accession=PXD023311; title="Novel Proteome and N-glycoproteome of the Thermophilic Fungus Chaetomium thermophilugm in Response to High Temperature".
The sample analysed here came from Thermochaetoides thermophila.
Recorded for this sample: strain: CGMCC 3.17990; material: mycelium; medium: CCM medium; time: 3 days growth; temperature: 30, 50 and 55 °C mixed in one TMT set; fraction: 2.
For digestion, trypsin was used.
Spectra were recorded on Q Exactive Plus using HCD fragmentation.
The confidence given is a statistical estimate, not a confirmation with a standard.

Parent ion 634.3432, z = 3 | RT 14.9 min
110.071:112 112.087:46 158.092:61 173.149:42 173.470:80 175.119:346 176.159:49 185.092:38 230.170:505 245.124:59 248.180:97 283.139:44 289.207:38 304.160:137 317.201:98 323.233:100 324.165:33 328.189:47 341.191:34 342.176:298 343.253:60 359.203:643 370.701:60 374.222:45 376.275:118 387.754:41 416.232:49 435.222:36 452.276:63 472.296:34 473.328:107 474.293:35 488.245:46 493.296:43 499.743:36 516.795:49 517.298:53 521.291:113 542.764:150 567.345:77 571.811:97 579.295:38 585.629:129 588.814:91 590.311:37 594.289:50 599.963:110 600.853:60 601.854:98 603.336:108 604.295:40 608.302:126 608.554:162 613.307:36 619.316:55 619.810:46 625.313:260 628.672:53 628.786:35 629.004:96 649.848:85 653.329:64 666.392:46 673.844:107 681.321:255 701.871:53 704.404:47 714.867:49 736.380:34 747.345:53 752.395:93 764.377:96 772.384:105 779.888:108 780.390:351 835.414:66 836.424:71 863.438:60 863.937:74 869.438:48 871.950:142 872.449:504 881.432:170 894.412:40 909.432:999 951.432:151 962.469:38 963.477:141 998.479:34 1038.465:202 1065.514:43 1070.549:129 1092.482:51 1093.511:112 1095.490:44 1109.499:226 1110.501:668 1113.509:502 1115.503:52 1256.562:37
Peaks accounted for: [(110.071, "Imm-H"), (112.087, "Imm-R-NH3"), (230.170, "intact tag"), (323.233, "y3++"), (343.253, "b1+"), (370.701, "b4++"), (376.275, "y1+"), (387.754, "y4++"), (435.222, "b5++"), (452.276, "y5++"), (474.293, "b2+"), (499.743, "b6++"), (516.795, "y6++"), (517.298, "y6++ 13C"), (603.336, "b3+"), (628.672, "parent-NH3+++"), (628.786, "b8++"), (629.004, "parent-NH3+++ 13C"), (649.848, "y8++"), (779.888, "y10++"), (869.438, "b5+"), (998.479, "b6+"), (1256.562, "b8+")]
Peptide: (tmt)-LMEHEEEEIRK(tmt) - highly likely
Chemical formula: C76[13C]8H139N19[15N]2O26S
Calculated mass: 1900.0130 Da
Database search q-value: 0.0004
Protein match: Putative nucleotide exchange factor (CTHT_0062080, G0SE16)
Protein's organism: Chaetomium thermophilum
Measured neutral mass: 1900.008 Da
Probably co-isolated: (tmt)-SGFC(cam)VEPSR, charge 2, m/z 634.32; its peaks: y1+ 175.119, y3+ 359.203, b2+ 374.222, y4+ 488.245, b3+ 521.291, b4+ 681.321, y6+ 747.345, b5+ 780.390, y7+ 894.412, b6+ 909.432, y8+ 951.432, b8+ 1093.511